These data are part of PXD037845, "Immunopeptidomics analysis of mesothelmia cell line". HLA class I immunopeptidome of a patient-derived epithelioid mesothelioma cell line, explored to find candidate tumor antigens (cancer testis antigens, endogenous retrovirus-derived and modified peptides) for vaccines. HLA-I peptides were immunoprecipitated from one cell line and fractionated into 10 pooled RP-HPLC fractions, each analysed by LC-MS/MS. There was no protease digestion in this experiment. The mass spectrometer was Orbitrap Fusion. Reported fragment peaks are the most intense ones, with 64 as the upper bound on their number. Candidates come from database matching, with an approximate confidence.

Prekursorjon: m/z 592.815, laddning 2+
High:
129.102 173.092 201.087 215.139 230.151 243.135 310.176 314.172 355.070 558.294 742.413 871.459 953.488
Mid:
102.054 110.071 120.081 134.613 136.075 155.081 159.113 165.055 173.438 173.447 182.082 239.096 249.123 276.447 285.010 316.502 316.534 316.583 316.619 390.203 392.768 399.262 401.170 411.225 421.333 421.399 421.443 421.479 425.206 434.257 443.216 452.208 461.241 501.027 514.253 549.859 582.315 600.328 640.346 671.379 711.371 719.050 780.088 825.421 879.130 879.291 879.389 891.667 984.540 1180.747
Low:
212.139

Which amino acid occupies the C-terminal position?
It is tyrosine (Y).

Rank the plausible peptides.
AEIEAIFTKY
Posterior probability: 0.99
Other candidates: n/a

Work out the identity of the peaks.
y1 182.082 | y2 310.176 | y3 411.225 | y4 558.294 | y5 671.379 | y6 742.413 | y7 871.459 | y8 984.540 | b2 201.087 | b3 314.172 | b4 443.216 | b5 514.253 | b4-H2O 425.206 | a2 173.092 | internal-TK-H2O 212.139 | internal-EI-CO 215.139 | internal-TK 230.151 | internal-EI 243.135 | internal-FT 249.123 | internal-EAIF 461.241 | E immonium 102.054 | F immonium 120.081 | Y immonium 136.075